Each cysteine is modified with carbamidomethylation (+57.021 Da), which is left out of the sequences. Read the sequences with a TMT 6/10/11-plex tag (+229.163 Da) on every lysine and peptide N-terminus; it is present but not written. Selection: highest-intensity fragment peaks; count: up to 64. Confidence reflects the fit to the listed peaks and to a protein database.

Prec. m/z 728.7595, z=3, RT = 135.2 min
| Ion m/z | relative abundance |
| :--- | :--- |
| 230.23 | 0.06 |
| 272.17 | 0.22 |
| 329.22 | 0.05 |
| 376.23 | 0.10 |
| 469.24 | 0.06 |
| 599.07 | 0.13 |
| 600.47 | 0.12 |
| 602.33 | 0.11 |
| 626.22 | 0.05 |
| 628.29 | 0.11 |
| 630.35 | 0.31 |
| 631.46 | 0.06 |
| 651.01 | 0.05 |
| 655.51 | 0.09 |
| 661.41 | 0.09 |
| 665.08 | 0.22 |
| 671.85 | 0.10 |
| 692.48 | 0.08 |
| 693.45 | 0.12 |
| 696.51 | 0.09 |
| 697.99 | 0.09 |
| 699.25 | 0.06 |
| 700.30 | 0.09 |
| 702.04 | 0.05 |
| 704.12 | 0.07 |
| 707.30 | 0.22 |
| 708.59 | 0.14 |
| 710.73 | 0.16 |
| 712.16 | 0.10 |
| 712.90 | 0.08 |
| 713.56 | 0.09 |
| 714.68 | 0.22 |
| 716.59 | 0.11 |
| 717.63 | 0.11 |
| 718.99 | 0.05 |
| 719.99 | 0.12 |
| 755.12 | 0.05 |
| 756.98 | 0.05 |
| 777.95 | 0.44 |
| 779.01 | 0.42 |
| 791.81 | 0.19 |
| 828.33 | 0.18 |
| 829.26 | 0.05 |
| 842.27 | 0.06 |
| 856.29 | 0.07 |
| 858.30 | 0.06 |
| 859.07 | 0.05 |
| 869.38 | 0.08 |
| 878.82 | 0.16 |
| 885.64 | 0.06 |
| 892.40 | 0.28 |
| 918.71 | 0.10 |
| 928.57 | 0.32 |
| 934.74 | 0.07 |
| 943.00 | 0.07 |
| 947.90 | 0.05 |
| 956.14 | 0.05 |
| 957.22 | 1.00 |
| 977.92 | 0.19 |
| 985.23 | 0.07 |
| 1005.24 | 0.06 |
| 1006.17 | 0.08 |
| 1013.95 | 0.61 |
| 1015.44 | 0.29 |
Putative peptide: VVSDVLKEVEVQEPR [0.99]
Chemical formula: C91[13C]8H168N22[15N]2O30; Error: -0.0 ppm; Matched intensity: 41%; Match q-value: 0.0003
Peak labels:
  272.17 y2
  329.22 b1
  600.47 b7^2
  602.33 a4
  628.29 y5
  630.35 b4
  631.46 b4 M+1
  665.08 b8^2
  671.85 y9^2
  714.68 b9^2
  777.95 y11^2
  856.29 y7
  878.82 y13^2
  892.40 b12^2
  928.57 y14^2
  957.22 b13^2

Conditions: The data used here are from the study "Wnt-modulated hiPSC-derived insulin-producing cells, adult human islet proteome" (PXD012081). The material is from Homo sapiens. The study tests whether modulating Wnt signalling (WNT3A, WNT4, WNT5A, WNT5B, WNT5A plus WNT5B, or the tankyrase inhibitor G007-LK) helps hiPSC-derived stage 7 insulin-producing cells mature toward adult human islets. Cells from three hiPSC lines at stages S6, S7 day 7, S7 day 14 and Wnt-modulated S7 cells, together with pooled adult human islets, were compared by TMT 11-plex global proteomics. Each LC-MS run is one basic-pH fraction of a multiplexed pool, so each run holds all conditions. The peptides result from digestion with trypsin. Mass spectrometer: Orbitrap Fusion. Fragmentation method: CID. Expect fragment mass errors of up to 0.5 m/z.